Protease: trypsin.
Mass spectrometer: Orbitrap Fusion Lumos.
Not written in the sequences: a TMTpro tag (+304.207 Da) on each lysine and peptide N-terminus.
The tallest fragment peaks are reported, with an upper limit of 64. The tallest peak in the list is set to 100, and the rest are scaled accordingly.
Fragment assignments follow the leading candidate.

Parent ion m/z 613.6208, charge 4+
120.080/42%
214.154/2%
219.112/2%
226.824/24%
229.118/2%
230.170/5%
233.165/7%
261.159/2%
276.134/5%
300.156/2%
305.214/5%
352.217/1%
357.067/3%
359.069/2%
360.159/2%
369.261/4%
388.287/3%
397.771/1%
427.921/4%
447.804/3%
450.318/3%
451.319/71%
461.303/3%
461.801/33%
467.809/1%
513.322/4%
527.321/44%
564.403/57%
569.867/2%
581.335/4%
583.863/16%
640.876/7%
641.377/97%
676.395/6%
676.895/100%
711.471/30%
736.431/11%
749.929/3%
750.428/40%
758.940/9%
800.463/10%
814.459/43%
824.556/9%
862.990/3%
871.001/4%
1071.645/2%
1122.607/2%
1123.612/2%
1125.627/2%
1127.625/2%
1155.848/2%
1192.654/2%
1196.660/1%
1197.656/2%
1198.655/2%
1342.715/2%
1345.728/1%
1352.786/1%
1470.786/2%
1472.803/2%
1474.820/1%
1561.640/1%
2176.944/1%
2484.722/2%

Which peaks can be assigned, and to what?
ion	m/z
imm(F)	120.08
int AF	219.11
int LD	229.12
int LF-CO	233.17
int LF	261.16
int FQ	276.13
int LDA	300.16
whole tag	305.21
int MLD	360.16
b1++	369.26
b2++	397.77
y1+	451.32
b3++	461.80
b4++	527.32
y2+	564.40
b5++	583.86
b6++	641.38
b7++	676.90
y3+	711.47
b8++	750.43
b9++	814.46
y4+	824.56
b10++	871.00
b7+	1352.79

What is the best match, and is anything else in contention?
KGQMLDAFQLFLK (firm)

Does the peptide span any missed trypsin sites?
1 skipped, after K1.

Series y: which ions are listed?
y1, y2, y3 and y4.